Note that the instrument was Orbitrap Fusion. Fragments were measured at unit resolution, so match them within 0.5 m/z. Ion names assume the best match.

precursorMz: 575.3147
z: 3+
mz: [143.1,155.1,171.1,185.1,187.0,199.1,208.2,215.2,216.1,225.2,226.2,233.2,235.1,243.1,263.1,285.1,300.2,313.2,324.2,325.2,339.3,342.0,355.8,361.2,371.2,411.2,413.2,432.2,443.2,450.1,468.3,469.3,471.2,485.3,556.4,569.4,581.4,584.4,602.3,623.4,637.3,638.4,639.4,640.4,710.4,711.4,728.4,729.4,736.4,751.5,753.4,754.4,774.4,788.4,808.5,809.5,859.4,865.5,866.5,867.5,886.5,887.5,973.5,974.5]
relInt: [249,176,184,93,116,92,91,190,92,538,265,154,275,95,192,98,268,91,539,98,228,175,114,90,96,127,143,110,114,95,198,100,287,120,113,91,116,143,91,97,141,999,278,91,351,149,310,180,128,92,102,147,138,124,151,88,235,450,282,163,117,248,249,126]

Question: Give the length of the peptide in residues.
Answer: The peptide is 17 residues long.

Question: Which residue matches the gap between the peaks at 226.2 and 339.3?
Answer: It works out to 113.1, which fits leucine or isoleucine (L/I) (residue mass 113.1).

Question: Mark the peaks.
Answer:
638.4,y6
324.2,b3
225.2,b2
865.5,y9
710.4,b7-H2O
728.4,b7
471.2,b4
866.5,y9 isotope
639.4,y6 isotope
226.2,y2
973.5,b10
859.4,b8
339.3,y3
468.3,y4
729.4,b7 isotope
155.1,y1
808.5,y8
711.4,b7-H2O isotope
584.4,b5
974.5,b10 isotope
581.4,y5
556.4,a5
751.5,y7
569.4,precursor-H2O+++
208.2,y2-H2O
809.5,y8 isotope

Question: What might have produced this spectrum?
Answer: SHVFLSGMGGLGLEIAK[+8.0142] (confidence 0.99)